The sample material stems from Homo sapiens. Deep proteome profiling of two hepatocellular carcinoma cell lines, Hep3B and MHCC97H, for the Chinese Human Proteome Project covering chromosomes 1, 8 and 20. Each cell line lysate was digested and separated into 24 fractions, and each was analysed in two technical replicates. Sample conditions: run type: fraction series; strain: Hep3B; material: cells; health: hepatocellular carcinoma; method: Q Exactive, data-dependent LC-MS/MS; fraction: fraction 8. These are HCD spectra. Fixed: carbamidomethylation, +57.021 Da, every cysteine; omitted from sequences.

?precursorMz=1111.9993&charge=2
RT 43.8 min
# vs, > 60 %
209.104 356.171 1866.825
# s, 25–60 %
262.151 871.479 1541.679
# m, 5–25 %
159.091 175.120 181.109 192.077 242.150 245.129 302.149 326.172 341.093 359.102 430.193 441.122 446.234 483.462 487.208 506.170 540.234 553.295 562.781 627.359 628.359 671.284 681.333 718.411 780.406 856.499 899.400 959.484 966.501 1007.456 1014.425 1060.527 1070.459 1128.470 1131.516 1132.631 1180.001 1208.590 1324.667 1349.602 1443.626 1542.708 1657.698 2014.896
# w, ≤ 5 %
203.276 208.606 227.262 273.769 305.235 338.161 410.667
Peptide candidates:
  AHFPLDVQWNDLDYMDSR picked at isotope +1: 0.90
Chemical formula: C99H140N26O31S
Calculated mass: 2220.9899 Da
Intensity explained: 63%
Cleavages seen: 10 of 17
Protein match: Lysosomal alpha-glucosidase (GAA, P10253)
Position in protein: 394-411
Neutral mass: 2221.984 Da (M+1 peak)
Order taken from the database: A1-H2, P4-D6, Q8-W9, L12-D13, Y14-D16
Assignments: 175.120 (y1), 262.151 (y2), 671.284 (y5), 899.400 (y7), 1014.425 (y8), 1128.470 (y9), 1541.679 (y12), 1866.825 (y15), 1007.456 (y16(2+)), 209.104 (b2), 356.171 (b3), 681.333 (b6), 780.406 (b7), 1208.590 (b10), 245.129 (y2-17), 338.161 (b3-18), 181.109 (a2), 326.172 (PLD internal), 159.091 (imm W)